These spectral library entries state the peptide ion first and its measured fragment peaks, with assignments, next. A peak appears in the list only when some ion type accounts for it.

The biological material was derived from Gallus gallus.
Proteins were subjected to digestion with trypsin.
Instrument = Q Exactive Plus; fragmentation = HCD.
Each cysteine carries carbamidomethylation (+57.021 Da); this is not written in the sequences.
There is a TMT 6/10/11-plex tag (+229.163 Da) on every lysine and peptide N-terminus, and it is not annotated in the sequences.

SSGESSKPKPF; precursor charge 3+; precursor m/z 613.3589
230.170: I = 999 [cleaved tag]
263.139: I = 171 [y2]
317.201: I = 83 [b1]
537.856: I = 93 [y5(2+)]
561.312: I = 545 [b7(2+)]
590.299: I = 139 [b4]
607.352: I = 245 [parent-H2O(3+)]
624.885: I = 125 [y7(2+)]
677.330: I = 68 [b5]
709.407: I = 184 [y9-NH3(2+)]
717.447: I = 509 [y4]
717.919: I = 125 [y9(2+)]
761.432: I = 134 [y10(2+)]
764.361: I = 70 [b6]
Confidence: 99%

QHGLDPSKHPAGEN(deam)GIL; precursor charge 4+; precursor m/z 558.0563
110.071: I = 381 [Imm-H]
132.102: I = 575 [y1]
169.096: I = 77 [internal PA]
230.170: I = 469 [cleaved tag]
248.146: I = 118 [b2(2+)]
276.658: I = 135 [b3(2+)]
355.162: I = 83 [internal PAGE]
358.228: I = 193 [b1]
390.713: I = 310 [b5(2+)]
470.185: I = 93 [internal PAGEN(deam)]
486.944: I = 258 [b9(3+)]
495.286: I = 106 [b2]
527.209: I = 146 [internal PAGEN(deam)G]
542.973: I = 83 [b11(3+)]
552.309: I = 107 [b3]
643.338: I = 165 [b14(3+)]
661.385: I = 241 [b8(2+)]
662.346: I = 246 [b15(3+)]
679.408: I = 194 [internal PSKH]
729.912: I = 414 [b9(2+)]
780.419: I = 999 [b5]
Confidence: 90%

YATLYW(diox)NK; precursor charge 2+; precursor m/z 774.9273
136.076: I = 35 [Imm-Y]
230.170: I = 999 [cleaved tag]
365.237: I = 141 [a1]
376.275: I = 197 [y1]
393.232: I = 226 [b1]
436.278: I = 40 [a2]
464.270: I = 161 [b2]
490.316: I = 65 [y2]
565.317: I = 203 [b3]
650.404: I = 35 [a4]
660.384: I = 37 [b4-H2O]
678.400: I = 133 [b4]
691.361: I = 140 [y3-NH3]
708.385: I = 90 [y3]
765.927: I = 39 [parent-H2O(2+)]
766.419: I = 68 [parent-NH3(2+)]
841.468: I = 65 [b5]
871.449: I = 120 [y4]
984.531: I = 71 [y5]
1059.528: I = 40 [b6]
1085.585: I = 64 [y6]
1156.620: I = 89 [y7]
Confidence: 90%

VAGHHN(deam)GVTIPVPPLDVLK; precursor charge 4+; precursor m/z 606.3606
110.071: I = 267 [Imm-H]
183.149: I = 208 [internal IP-CO]
211.143: I = 99 [internal IP]
230.170: I = 217 [cleaved tag]
326.170: I = 180 [internal PLD]
366.208: I = 122 [b5(2+)]
376.274: I = 708 [y1]
423.222: I = 480 [internal PPLD]
452.233: I = 158 [b7(2+)]
457.294: I = 212 [b3]
489.357: I = 535 [y2]
501.768: I = 237 [b8(2+)]
505.825: I = 999 [y7(2+)]
543.286: I = 979 [b9-H2O(2+)]
552.295: I = 194 [b9(2+)]
566.359: I = 109 [a4]
588.426: I = 260 [y3]
594.354: I = 273 [b4]
599.829: I = 500 [b10-H2O(2+)]
608.834: I = 344 [b10(2+)]
657.358: I = 121 [b11(2+)]
703.453: I = 397 [y4]
706.889: I = 157 [b12(2+)]
731.412: I = 80 [b5]
816.529: I = 175 [y5]
913.583: I = 267 [y6]
Confidence: 95%